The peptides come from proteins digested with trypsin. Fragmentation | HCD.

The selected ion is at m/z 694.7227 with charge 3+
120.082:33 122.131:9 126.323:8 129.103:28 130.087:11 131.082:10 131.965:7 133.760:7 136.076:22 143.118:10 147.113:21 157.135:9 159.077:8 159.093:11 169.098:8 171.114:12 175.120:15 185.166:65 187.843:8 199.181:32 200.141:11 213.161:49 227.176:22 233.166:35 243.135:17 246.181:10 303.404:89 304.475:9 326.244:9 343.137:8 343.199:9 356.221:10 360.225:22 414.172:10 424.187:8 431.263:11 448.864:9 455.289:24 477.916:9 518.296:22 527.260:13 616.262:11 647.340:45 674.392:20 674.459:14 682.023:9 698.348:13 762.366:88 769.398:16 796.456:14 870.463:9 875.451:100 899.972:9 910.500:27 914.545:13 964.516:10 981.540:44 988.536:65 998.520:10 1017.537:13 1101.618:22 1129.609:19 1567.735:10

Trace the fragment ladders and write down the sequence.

Neutral precursor mass: 2081.146 Da, from m/z 694.7227 at charge 3+.

y ions, from the C-terminus, starting at water plus a proton (19.018):
y1 147.113: +128.095 = K
y2 246.181: +99.068 = V
y3 360.225: +114.044 = N
y4 431.263: +71.038 = A
y5 518.296: +87.033 = S
y6 647.340: +129.044 = E
y7 762.366: +115.026 = D
y8 875.451: +113.085 = L/I
y9 988.536: +113.085 = L/I
y10 1101.618: +113.082 = L/I
Last y ion to MH+: 980.54 = residues left unassigned

Take a proton (1.007) as the start and read the b series from the N-terminus:
b2 213.161: +212.154 = possibly L/I + V
b3 326.244: +113.083 = L/I
b4 455.289: +129.045 = E
b(n) 796.456: +341.167 = residues left unassigned
b(n) 910.500: +114.044 = N
b(n) 981.540: +71.040 = A

The steps fix (212.154 Da)LE(341.167 Da)NALLLDESANVK, where a mass stands for residues that they leave open. L is written for L/I.

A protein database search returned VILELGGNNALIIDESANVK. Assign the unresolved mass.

212.154: VI, 212.152 by calculation
341.167: LGGN, 341.170 by calculation
Its calculated mass is 2081.137 Da, and the precursor gives 2081.146.

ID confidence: 0.99
Matched peaks: 147.113 [y1], 246.181 [y2], 360.225 [y3], 431.263 [y4], 518.296 [y5], 647.340 [y6], 762.366 [y7], 875.451 [y8], 988.536 [y9], 1101.618 [y10], 213.161 [b2], 326.244 [b3], 455.289 [b4], 796.456 [b8], 910.500 [b9], 981.540 [b10], 129.103 [y1-18], 130.087 [y1-17], 343.199 [y3-17], 964.516 [b10-17], 185.166 [a2], 131.082 [int SA-28], 143.118 [int LG-28], 159.077 [int SA], 171.114 [int LG], 199.181 [int IL-28], 227.176 [int IL], 243.135 [int LE], 343.137 [int GGNN], 356.221 [int ILE]